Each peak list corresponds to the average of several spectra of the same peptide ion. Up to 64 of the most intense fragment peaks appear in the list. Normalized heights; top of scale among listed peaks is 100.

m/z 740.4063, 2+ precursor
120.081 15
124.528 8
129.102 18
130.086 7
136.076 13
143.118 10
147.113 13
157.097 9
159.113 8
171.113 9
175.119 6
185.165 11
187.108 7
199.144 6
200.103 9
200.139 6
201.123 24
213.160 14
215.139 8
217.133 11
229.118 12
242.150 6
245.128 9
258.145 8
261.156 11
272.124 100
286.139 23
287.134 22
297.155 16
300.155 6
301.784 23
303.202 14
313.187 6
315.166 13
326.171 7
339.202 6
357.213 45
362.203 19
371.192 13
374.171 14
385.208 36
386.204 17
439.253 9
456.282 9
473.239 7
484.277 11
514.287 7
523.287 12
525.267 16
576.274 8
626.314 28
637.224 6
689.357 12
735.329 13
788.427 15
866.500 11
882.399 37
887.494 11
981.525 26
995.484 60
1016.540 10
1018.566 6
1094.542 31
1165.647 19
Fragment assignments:
147.113: y1 +K
261.156: y2 +N
362.203: y3 +T
525.267: y4 +Y
626.314: y5 +T
866.500: y7 +I(me)L
981.525: y8 +D
1165.647: y10 +AL
187.108: b2 +VS
315.166: b3 +Q
386.204: b4 +A
129.102: y1-H2O
130.086: y1-NH3
297.155: b3-H2O
159.113: a2
287.134: internal-SQA
300.155: internal-ALD
313.187: internal-QAL
136.076: imm. Y
Best candidate: VSQALDI(me)LTYTNK
Assignment confidence: 99%
Formula: C66H110N16O22 | Theoretical neutral mass: 1478.7981 Da | Protein match: Large ribosomal subunit protein uL22 (rplV, P61175) | Location: 29-41 | Species: Escherichia coli | Residues whose order the peaks leave open: V1-S2, I7-L8

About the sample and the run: Taxon: Escherichia coli. MS/MS fragmentation: HCD.